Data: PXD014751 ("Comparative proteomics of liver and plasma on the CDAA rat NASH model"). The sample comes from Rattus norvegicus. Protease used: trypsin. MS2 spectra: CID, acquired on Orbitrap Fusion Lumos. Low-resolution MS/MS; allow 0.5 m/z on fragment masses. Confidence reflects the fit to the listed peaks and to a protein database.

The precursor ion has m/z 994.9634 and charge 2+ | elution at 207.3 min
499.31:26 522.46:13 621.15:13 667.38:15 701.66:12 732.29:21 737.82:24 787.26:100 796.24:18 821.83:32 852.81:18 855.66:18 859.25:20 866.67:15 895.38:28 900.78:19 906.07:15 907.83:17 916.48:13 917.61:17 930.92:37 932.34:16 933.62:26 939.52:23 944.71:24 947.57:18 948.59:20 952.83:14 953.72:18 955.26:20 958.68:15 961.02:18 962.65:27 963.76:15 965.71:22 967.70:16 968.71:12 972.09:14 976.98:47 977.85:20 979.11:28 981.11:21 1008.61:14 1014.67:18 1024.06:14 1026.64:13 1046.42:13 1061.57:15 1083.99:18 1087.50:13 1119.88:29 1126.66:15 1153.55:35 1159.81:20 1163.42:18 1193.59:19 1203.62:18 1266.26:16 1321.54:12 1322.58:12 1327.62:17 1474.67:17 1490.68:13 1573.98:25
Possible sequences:
1. [+229.1629]-TPAPAEGQC[+57.0215]ADFVSFY (0.75)
Annotation: 499.31 b3, 667.38 b5, 1008.61 y8, 1193.59 y10, 1322.58 y11, 1327.62 b11, 1474.67 b12, 1490.68 y13, 1573.98 b13